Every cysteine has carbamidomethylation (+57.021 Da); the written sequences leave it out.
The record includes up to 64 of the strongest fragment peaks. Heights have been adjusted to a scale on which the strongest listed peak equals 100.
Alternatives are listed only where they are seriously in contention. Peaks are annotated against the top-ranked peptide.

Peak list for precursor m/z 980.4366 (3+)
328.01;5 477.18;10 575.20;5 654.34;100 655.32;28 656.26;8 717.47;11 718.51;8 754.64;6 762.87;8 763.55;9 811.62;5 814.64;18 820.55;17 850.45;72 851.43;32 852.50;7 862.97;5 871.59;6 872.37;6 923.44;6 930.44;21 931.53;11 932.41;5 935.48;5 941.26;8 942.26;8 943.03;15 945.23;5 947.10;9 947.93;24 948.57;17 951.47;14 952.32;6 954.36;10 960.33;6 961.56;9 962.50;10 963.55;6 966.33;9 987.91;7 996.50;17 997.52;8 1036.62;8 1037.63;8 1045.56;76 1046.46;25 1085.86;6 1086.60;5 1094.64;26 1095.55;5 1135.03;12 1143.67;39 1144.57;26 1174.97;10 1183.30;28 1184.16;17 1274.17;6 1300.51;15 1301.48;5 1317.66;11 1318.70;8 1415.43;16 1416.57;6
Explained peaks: [(654.34, "y6"), (850.45, "y8 +PV"), (762.87, "y14++"), (820.55, "y15++ +D"), (954.36, "y18++ +PGL"), (1037.63, "y19++ +S(ph)"), (575.20, "b4"), (1300.51, "b11"), (1415.43, "b12 +D"), (1045.56, "b18++"), (1143.67, "b20++ +PV"), (961.56, "y9-NH3"), (811.62, "y15-H2O++"), (477.18, "b4-H3PO4"), (935.48, "b8-H3PO4"), (1317.66, "b12-H3PO4"), (996.50, "b18-H3PO4++"), (1036.62, "b18-H2O++"), (1094.64, "b20-H3PO4++"), (1183.30, "y22++ or b21-H2O++"), (947.93, "precursor-H3PO4+++"), (655.32, "y6 13C"), (851.43, "y8 13C"), (1301.48, "b11 13C"), (1318.70, "b12-H3PO4 13C"), (1416.57, "b12 13C")]
ID: TYET(ph)PPPS(ph)PGLDPTFSNQPVPPDAVR
Reliability: about even
Also possible: T(ph)YETPPPS(ph)PGLDPTFSNQPVPPDAVR, less likely; TY(ph)ETPPPS(ph)PGLDPTFSNQPVPPDAVR, less likely
Taxon: Mus musculus

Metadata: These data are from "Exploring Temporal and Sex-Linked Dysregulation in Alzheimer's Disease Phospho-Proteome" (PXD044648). Biological source: Mus musculus. Experimental condition: material: hippocampus; time: 9 months of age; extract: TiO2-enriched phosphopeptides. Protein digestion was performed with trypsin. Fragment spectra were generated by CID and measured on LTQ Orbitrap Elite. Fragment tolerance: 0.5 m/z.